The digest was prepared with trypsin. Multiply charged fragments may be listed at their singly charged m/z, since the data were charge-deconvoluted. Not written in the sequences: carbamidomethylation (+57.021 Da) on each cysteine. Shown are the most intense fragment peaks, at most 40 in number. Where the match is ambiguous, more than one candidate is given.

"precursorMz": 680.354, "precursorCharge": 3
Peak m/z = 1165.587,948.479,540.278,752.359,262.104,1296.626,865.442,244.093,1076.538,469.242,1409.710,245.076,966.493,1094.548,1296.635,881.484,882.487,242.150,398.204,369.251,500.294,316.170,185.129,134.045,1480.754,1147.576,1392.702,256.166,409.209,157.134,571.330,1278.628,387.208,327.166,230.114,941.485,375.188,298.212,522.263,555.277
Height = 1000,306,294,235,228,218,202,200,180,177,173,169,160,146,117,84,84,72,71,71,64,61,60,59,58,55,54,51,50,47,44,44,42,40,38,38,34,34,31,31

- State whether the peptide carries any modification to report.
  No.

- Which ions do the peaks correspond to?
    134.045 y1+ +D
  262.104 y2+ +Q
  375.188 y3+ +I
  327.166 b4+
  398.204 b5+ +A
  469.242 b6+ +A
  540.278 b7+ +A
  752.359 b9+ +PD
  865.442 b10+ +L
  966.493 b11+ +T
  1094.548 b12+ +Q
  1165.587 b13+ +A
  1296.626 b14+ +M
  1409.710 b15+ +L
  1480.754 b16+ +A
  244.093 y2-H2O+
  245.076 y2-NH3+
  522.263 b7-H2O+
  948.479 b11-H2O+
  1076.538 b12-H2O+
  1147.576 b13-H2O+
  1278.628 b14-H2O+
  157.134 int. LA-CO
  185.129 int. LA
  230.114 int. TQ
  242.150 int. IQ
  256.166 int. ALA
  298.212 int. LAL
  316.170 int. AML
  369.251 int. LALA
  387.208 int. AMLA
  555.277 int. PDLTQ

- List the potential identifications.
    APSAAAAPDLTQAMLALAIQD, probability 0.99

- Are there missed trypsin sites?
  None present.

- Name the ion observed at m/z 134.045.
  m/z: 134.045 | Ion: y1+ | Description: the last residue (D), charge 1+

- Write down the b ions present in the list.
  b4, b5, b6, b7, b9, b10, b11, b12, b13, b14, b15 and b16.